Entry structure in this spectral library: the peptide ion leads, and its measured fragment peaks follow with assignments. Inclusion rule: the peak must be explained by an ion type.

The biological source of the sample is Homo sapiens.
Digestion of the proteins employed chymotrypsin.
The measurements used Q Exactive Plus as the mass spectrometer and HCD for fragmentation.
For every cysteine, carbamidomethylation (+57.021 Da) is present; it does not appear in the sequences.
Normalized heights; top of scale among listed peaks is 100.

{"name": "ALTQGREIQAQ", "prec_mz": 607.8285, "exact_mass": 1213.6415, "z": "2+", "mz_values": [101.071,102.055,130.050,147.076,157.134,185.128,200.103,201.087,218.114,801.418,869.488,929.476,969.544,997.545,1030.522,1068.580], "intensity_values": [24.08,24.55,45.24,100.00,43.09,29.62,14.00,17.58,63.85,35.29,24.51,17.01,17.30,52.85,34.54,31.25], "ion": ["immonium Q","immonium E","y1-NH3","y1","a2","b2","y2-H2O","y2-NH3","y2","y7","b8","y8","a9","b9","y9","b10"]}
Posterior probability: 0.99

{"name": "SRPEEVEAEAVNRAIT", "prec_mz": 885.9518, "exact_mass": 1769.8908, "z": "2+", "mz_values": [227.114,244.140,470.233,599.283,725.852,734.365,744.442,755.885,769.887,826.422,826.925,827.404,855.452,876.948,877.448,944.516,1027.471,1073.563,1098.490,1172.615,1197.559,1301.663,1527.765], "intensity_values": [87.02,68.96,27.71,28.26,11.37,31.82,32.87,11.24,15.04,52.00,66.68,46.70,100.00,42.11,86.60,31.89,24.69,33.75,15.15,28.23,13.70,20.98,72.62], "ion": ["b2-NH3","b2","b4","b5","b13-NH3^2+","b13^2+","y7","y14-NH3^2+","b14^2+","b15^2+","b15^2+ isotope","b7","y8-H2O","precursor-H2O^2+","precursor-NH3^2+","y9","b9","y10","b10","y11","b11","y12","y14"]}
Posterior probability: 0.99

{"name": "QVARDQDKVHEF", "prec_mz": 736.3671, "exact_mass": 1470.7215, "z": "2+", "mz_values": [110.071,200.139,228.133,237.134,249.098,267.108,277.118,432.187,511.772,531.256,570.298,580.302,580.796,589.307,644.824,645.322,653.828,659.350,727.361,727.858,813.383,941.479,1012.553,1022.536,1040.547], "intensity_values": [39.60,12.34,6.92,11.30,6.82,40.63,17.03,91.90,37.37,14.98,12.65,18.70,25.91,100.00,25.79,36.48,66.16,17.79,53.09,87.37,48.42,25.81,18.33,20.92,50.69], "ion": ["immonium H","a2","b2","VH internal","HE-H2O internal","HE internal","y2-H2O","y3","b9-H2O^2+","y4","b5","b10-H2O^2+","b10-NH3^2+","b10^2+","b11-H2O^2+","b11-H2O^2+ isotope","b11^2+","y5","precursor-H2O^2+","precursor-NH3^2+","b7","b8","a9","b9-H2O","b9"]}
Posterior probability: 0.99

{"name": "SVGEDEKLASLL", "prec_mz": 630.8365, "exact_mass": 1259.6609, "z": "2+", "mz_values": [102.055,114.091,132.102,159.112,173.128,185.128,187.071,187.107,201.123,244.128,245.185,373.173,431.140,858.416,888.505,929.452,998.477,1016.485,1074.564], "intensity_values": [4.47,4.35,15.48,100.00,9.64,3.29,5.82,29.52,9.71,7.04,8.90,3.12,3.10,3.64,3.88,4.89,7.12,9.94,15.80], "ion": ["immonium E","y1-H2O","y1","a2","SL-CO internal","LA internal","GE internal","b2","SL internal","b3","y2","b4","GEDE internal","b8","y8","b9","b10-H2O","b10","y10"]}
Posterior probability: 0.99

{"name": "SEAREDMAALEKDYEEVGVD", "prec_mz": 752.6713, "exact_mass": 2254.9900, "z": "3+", "mz_values": [102.055,129.102,136.076,157.097,201.122,229.118,233.112,290.134,401.165,688.285,723.824,805.360,819.327,869.879,890.363,934.406,961.404,1003.446,1012.454,1074.484,1203.530], "intensity_values": [19.95,100.00,38.57,54.83,13.26,12.67,23.57,14.58,33.96,16.71,18.37,10.24,22.13,41.09,41.80,49.61,60.99,16.43,35.79,60.06,67.04], "ion": ["immonium E","VG-CO internal","immonium Y","VG internal","EV-CO internal","EV internal","y2","y3","b7-H2O^2+","b6","b13^2+","b14^2+","b7","b15^2+","b8","b16^2+","b9","b18-H2O^2+","b18^2+","b10","b11"]}
Posterior probability: 0.99